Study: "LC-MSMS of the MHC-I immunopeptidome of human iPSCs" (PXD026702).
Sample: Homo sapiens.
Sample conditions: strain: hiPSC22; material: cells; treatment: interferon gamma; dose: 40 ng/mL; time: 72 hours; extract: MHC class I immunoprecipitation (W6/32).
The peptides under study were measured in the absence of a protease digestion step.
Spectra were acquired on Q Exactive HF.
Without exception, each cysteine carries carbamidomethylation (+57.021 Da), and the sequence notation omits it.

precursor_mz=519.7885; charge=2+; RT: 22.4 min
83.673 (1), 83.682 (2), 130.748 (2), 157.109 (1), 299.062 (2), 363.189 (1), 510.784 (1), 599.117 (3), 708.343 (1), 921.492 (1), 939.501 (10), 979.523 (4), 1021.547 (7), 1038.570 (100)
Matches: {"RPEEGRPVV": 0.90}
PTMs: none; Intensity explained: 76%; Backbone bonds with an ion: 2 of 8; Protein's organism: Homo sapiens
Peaks accounted for: b6++ 363.189; parent-H2O++ 510.784; b6-NH3 708.343; b8 921.492; parent 1038.570